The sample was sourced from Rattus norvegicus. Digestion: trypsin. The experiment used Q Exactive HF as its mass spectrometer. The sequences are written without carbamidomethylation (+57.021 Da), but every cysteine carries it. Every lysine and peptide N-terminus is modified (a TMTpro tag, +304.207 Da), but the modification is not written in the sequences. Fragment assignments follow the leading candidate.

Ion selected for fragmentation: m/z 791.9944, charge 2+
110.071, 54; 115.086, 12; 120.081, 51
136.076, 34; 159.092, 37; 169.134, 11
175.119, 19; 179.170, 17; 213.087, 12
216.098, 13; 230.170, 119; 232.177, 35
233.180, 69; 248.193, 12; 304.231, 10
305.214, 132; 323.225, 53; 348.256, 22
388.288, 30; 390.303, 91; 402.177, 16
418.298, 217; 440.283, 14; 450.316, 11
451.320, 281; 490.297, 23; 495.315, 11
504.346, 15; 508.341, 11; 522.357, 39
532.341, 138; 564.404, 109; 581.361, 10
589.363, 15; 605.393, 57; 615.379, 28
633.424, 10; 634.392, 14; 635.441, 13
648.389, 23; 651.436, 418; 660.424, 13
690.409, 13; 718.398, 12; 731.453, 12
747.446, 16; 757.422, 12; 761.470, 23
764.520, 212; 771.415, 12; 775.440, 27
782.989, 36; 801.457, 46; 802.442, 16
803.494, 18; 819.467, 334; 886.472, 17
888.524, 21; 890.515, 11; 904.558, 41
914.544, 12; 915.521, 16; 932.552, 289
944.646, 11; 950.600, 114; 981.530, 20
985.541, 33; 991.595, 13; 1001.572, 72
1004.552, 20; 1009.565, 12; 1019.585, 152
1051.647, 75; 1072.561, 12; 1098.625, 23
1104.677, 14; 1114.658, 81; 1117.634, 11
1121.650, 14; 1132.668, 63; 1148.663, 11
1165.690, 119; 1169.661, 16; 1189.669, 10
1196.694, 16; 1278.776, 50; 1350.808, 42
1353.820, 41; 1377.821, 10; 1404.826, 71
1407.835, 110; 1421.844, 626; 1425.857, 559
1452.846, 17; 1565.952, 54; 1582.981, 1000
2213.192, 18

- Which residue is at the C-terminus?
  Lysine, symbol K.

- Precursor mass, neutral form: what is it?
  The neutral mass is 1581.974 Da, from (m/z − 1.00728) × 2.

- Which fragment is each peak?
  immonium W at 159.092 | internal NT at 216.098 | cleaved tag at 305.214 | a1 at 390.303 | internal NTW at 402.177 | b1 at 418.298 | y1 at 451.320 | a2 at 504.346 | b2 at 532.341 | y2 at 564.404 | a3 at 605.393 | b3-H2O at 615.379 | y3-H2O at 633.424 | y3 at 651.436 | y4 at 764.520 | precursor-H2O^2 at 782.989 | b4-H2O at 801.457 | b4-NH3 at 802.442 | b4 at 819.467 | a5 at 904.558 | b5-H2O at 914.544 | b5-NH3 at 915.521 | b5 at 932.552 | y5 at 950.600 | a6 at 991.595 | b6-H2O at 1001.572 | b6 at 1019.585 | y6 at 1051.647 | a7 at 1104.677 | b7-H2O at 1114.658 | b7 at 1132.668 | y7-NH3 at 1148.663 | y7 at 1165.690 | precursor at 1582.981

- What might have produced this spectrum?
  LNTWISLK
ID confidence: 99%

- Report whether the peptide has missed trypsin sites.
  No site was missed.

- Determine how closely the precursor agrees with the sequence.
  Expected m/z 791.9943; deviation +0.2 ppm.

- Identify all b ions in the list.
  b1, b2, b4, b5, b6 and b7.